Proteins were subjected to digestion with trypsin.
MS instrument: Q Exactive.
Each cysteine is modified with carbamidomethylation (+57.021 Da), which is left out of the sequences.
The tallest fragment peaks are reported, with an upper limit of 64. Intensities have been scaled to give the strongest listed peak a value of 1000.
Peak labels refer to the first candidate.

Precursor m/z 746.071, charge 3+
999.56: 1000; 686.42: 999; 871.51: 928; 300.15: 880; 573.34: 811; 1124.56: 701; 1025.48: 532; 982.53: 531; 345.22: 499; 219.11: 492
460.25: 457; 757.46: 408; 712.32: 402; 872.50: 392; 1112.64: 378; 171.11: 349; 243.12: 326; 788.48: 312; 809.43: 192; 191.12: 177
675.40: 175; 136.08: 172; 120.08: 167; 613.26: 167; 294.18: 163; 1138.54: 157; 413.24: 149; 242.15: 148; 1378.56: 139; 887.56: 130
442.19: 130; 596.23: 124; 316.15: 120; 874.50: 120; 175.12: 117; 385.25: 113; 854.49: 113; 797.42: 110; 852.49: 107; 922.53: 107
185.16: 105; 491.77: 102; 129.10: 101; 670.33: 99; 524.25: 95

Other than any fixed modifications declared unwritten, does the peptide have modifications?
None to report.

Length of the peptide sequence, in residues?
It contains 22 residues.

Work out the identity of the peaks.
999.56 = y9, 686.42 = y6, 871.51 = y8, 300.15 = b3, 573.34 = y5, 1124.56 = b12, 1025.48 = b11, 982.53 = y9-NH3, 345.22 = y3, 460.25 = y4, 757.46 = y7, 1112.64 = y10, 171.11 = b2, 413.24 = b4, 242.15 = internal IQ, 442.19 = internal PAGTD, 175.12 = y1, 385.25 = a4, 854.49 = y8-NH3, 491.77 = y9-NH3^2

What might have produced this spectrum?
{"LGELPAGTDGNVIQNAILDVAR": "99%"}

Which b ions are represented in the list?
b2, b3, b4, b11 and b12.

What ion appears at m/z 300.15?
Peak m/z 300.15 -> b3: the first 3 residues (LGE), charge 1+.

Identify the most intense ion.
The signal at m/z 999.56 is annotated y9: the last 9 residues (QNAILDVAR), charge 1+.

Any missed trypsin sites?
Missed cleavages: none.